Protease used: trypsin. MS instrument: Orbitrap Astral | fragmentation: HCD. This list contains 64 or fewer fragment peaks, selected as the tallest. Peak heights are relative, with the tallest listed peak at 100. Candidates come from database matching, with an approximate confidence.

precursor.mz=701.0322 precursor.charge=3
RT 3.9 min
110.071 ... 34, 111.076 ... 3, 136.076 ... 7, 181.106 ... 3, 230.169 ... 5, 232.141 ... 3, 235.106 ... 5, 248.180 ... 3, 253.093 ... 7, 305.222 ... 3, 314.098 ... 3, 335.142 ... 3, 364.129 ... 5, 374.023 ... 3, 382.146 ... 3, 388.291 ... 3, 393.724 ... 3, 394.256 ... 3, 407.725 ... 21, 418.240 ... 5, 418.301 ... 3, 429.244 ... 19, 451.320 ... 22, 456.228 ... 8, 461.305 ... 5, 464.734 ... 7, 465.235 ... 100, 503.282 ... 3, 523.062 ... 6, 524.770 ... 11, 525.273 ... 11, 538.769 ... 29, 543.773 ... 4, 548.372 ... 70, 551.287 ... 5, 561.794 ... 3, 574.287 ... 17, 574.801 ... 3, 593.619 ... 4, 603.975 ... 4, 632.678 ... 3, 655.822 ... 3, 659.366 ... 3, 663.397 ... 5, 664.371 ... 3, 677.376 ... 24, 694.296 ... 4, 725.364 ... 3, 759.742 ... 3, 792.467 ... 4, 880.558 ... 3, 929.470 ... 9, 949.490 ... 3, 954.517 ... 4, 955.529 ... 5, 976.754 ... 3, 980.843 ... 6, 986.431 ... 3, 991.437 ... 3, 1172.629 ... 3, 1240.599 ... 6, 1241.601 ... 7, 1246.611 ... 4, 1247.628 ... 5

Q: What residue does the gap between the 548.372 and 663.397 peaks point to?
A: Measured gap 115.025 versus residue mass 115.027: a match to aspartate (D).

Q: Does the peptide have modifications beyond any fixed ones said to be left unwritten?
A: Yes, it bears a TMTpro tag on the N-terminus and a TMTpro tag on K13.

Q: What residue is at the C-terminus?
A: Lysine [K].

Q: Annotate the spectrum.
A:
* 110.071 = H immonium
* 111.076 = H immonium 13C
* 136.076 = Y immonium
* 235.106 = internal AY
* 253.093 = internal HD
* 407.725 = b_5(2+)
* 451.320 = y_1
* 456.228 = b_6-H2O(2+)
* 461.305 = b_2
* 465.235 = b_6(2+)
* 538.769 = b_7(2+)
* 548.372 = y_2
* 574.287 = b_8(2+)
* 655.822 = b_9(2+)
* 659.366 = b_4-H2O
* 663.397 = y_3
* 677.376 = b_4
* 929.470 = b_6
* 954.517 = y_5
* 1172.629 = y_7

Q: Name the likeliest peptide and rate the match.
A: (+304.21)-GVSEHDFAYQDPK(+304.21)
Confidence in the match: almost certain, 99%

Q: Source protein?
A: Plexin-B1 (PLXNB1, O43157), residues 1151 to 1163.

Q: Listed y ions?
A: y1, y2, y3, y5 and y7.

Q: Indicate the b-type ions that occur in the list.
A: b2, b4, b5, b6, b7, b8 and b9.